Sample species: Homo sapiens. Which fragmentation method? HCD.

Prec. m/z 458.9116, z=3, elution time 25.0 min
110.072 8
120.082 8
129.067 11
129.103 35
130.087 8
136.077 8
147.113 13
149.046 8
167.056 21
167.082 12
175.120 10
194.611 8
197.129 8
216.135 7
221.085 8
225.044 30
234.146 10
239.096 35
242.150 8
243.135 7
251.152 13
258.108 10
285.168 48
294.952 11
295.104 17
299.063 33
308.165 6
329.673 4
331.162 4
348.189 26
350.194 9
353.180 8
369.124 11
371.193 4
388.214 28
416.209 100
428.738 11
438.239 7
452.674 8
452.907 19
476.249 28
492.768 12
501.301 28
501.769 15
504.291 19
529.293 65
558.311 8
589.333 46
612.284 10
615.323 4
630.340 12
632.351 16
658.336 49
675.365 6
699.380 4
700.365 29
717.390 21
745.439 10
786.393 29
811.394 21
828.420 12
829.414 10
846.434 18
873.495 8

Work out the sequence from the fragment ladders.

Precursor m/z 458.9116 at 3+ works out to 1373.713 Da neutral mass.

y series read C-terminus first; origin at water plus a proton (19.018):
y1 147.113: +128.095 = K
y2 234.146: +87.033 = S
y3 348.189: +114.043 = N
y4 476.249: +128.060 = Q
y5 589.333: +113.084 = L/I
y6 717.390: +128.057 = Q
y7 846.434: +129.044 = E
Remaining mass between the last y ion and MH+: 528.29 = unidentified residues

b series, N-terminal end first, starting from the mass of a proton (1.007):
b2 285.168: +284.161 = a gap, perhaps Q + R
b3 416.209: +131.041 = M
b4 529.293: +113.084 = L/I
b5 658.336: +129.043 = E
b6 786.393: +128.057 = Q

Result: [284.161 Da]MLEQLQNSK, incomplete where a mass is shown. L is written for L/I.

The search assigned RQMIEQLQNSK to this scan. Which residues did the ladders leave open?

284.161: RQ, 284.160 by calculation
Peptide mass: 1373.709 Da (calculated).

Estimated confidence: 0.99
Labelled peaks: 147.113 -> y1 +K; 234.146 -> y2 +S; 348.189 -> y3 +N; 476.249 -> y4 +Q; 589.333 -> y5 +L; 717.390 -> y6 +Q; 846.434 -> y7 +E; 285.168 -> b2 +RQ; 416.209 -> b3 +M; 529.293 -> b4 +I; 658.336 -> b5 +E; 329.673 -> b5^2; 786.393 -> b6 +Q; 129.103 -> y1-H2O; 130.087 -> y1-NH3; 216.135 -> y2-H2O; 331.162 -> y3-NH3; 699.380 -> y6-H2O; 700.365 -> y6-NH3; 350.194 -> y6-H2O^2; 828.420 -> y7-H2O; 829.414 -> y7-NH3; 388.214 -> a3; 501.301 -> a4; 630.340 -> a5; 452.907 -> precursor-H2O^3; 242.150 -> internal QL; 243.135 -> internal IE; 258.108 -> internal EQ; 353.180 -> internal IEQ-H2O; 371.193 -> internal IEQ